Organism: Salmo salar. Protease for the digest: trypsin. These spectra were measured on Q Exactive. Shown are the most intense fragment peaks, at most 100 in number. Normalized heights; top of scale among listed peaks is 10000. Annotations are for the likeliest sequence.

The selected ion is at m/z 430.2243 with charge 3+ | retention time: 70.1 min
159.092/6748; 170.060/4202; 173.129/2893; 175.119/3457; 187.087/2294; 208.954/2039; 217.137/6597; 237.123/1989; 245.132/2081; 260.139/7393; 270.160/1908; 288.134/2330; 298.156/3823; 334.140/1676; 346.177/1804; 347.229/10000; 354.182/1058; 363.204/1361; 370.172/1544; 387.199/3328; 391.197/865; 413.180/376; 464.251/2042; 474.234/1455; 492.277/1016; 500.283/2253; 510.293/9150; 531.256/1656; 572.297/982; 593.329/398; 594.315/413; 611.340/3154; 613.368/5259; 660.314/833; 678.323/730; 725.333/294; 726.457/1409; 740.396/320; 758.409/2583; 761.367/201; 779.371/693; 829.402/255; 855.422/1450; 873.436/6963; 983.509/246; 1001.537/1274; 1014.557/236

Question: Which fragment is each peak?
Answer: {"347.229": "y3 +SLK", "510.293": "y4 +Y", "611.340": "y5 +T", "758.409": "y6 +F", "873.436": "y7 +D", "1001.537": "y8 +K", "288.134": "b2 +TW", "531.256": "b4 +KD", "678.323": "b5 +F", "779.371": "b6 +T", "492.277": "y4-H2O", "593.329": "y5-H2O", "740.396": "y6-H2O", "855.422": "y7-H2O", "660.314": "b5-H2O", "761.367": "b6-H2O", "260.139": "a2", "391.197": "int(KDF)", "159.092": "imm(W)"}

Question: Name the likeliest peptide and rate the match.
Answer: TWKDFTYSLK
Certainty: 99%

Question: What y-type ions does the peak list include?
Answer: y3, y4, y5, y6, y7 and y8.